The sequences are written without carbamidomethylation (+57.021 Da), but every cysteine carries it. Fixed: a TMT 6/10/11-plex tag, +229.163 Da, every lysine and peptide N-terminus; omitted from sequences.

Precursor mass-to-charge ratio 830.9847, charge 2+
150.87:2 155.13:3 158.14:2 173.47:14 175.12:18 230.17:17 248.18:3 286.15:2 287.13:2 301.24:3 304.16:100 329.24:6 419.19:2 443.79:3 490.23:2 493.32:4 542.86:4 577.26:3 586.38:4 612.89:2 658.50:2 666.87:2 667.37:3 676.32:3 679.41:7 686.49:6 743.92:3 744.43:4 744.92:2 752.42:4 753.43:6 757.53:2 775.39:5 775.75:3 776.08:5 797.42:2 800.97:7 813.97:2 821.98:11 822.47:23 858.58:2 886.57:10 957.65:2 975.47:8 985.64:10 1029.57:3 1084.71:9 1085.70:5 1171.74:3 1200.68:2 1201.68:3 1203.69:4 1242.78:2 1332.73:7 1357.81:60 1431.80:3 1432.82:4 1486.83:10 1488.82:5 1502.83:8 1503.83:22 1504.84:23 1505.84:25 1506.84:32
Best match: VKAEVVSADER
Match probability: 99%
PTMs: only the fixed ones | Molecular formula: C66[13C]8H127N17[15N]2O23 | Precursor mass error: -0.8 ppm | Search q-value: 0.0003 | From protein: Pentafunctional AROM polypeptide (CTHT_0008860, G0S061) | Residues: 256-266 | Taxon: Chaetomium thermophilum | Precursor neutral mass: 1659.955 Da
Peak identities: 175.12 y1 | 230.17 cleaved tag | 286.15 y2-H2O | 287.13 y2-NH3 | 301.24 a1 | 304.16 y2 | 329.24 b1 | 419.19 y3 | 490.23 y4 | 493.32 b5 2+ | 542.86 b6 2+ | 577.26 y5 | 586.38 b7 2+ | 612.89 b8-H2O 2+ | 658.50 a2 | 666.87 y10 2+ | 667.37 y10 2+ 13C | 676.32 y6 | 679.41 b9 2+ | 686.49 b2 | 743.92 b10 2+ | 744.43 b10 2+ 13C | 757.53 b3 | 775.39 y7 | 821.98 precursor-H2O 2+ | 822.47 precursor-NH3 2+ | 858.58 a4 | 886.57 b4 | 957.65 a5 | 975.47 y9 | 985.64 b5 | 1084.71 b6 | 1171.74 b7 | 1242.78 b8 | 1332.73 y10 | 1357.81 b9 | 1486.83 b10

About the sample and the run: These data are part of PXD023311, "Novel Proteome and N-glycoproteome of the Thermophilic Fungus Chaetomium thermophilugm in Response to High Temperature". In terms of species, the sample is from Thermochaetoides thermophila. Mycelium ground in liquid nitrogen, phenol extraction, trypsin digestion, TMT-10plex labelling, high-pH reversed-phase fractionation; HILIC glycopeptide enrichment with PNGase F deglycosylation; nanoLC-MS/MS data-dependent acquisition on Orbitrap. Recorded for this sample: strain: CGMCC 3.17990; material: mycelium; medium: CCM medium; time: 3 days growth; temperature: 30, 50 and 55 °C mixed in one TMT set; fraction: 12. The protease used was trypsin. The mass spectrometer used was Q Exactive Plus, with HCD as the fragmentation method.